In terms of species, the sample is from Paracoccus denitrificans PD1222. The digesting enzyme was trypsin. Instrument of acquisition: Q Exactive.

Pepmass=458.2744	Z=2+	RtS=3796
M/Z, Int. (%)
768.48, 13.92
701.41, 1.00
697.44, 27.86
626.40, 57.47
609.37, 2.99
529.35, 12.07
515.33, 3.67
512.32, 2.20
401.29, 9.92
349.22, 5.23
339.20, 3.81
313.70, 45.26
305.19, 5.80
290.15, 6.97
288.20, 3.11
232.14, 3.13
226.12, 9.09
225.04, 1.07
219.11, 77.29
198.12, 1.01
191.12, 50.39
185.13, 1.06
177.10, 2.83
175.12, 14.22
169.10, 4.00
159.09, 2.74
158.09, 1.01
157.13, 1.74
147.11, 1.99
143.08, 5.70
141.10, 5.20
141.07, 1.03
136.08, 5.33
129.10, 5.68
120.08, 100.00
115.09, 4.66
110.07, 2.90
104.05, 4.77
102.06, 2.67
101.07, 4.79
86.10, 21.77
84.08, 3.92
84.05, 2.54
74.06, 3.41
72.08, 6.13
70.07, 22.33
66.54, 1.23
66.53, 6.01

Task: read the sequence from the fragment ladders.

The neutral mass of the precursor (m/z 458.2744, 2+) is 914.534 Da.

y ions in order from the C-terminus, measured from water plus a proton (19.018):
y1 175.12: +156.10 = R
y2 288.20: +113.08 = L/I
y3 401.29: +113.09 = L/I
y4 529.35: +128.06 = Q
y5 626.40: +97.05 = P
y6 697.44: +71.04 = A
y7 768.48: +71.04 = A
MH+ - last y ion: 147.06 = F

The b-ion series, read from the N-terminus, with a start of 1.007 (one proton):
b2 219.11: +218.10 = a gap that may be A + F (this step gives no order)
b3 290.15: +71.04 = A

The matched peptide reads FAAPQLLR and has a calculated mass of 914.534 Da. The ladders do not distinguish L from I.

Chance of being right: 99%
Annotation:
| m/z | ion |
|---|---|
| 70.07 | imm(P) |
| 84.05 | imm(Q-NH3) |
| 86.10 | imm(L/I) |
| 101.07 | imm(Q) |
| 115.09 | AA-CO internal |
| 120.08 | imm(F) |
| 141.10 | AP-CO internal |
| 143.08 | AA internal |
| 158.09 | y1-NH3 |
| 169.10 | AP internal |
| 175.12 | y1 |
| 191.12 | a2 |
| 198.12 | PQ-CO internal |
| 219.11 | b2 |
| 226.12 | PQ internal |
| 288.20 | y2 |
| 290.15 | b3 |
| 305.19 | y5-NH3++ |
| 313.70 | y5++ |
| 339.20 | PQL internal |
| 349.22 | y6++ |
| 401.29 | y3 |
| 512.32 | y4-NH3 |
| 529.35 | y4 |
| 609.37 | y5-NH3 |
| 626.40 | y5 |
| 697.44 | y6 |
| 768.48 | y7 |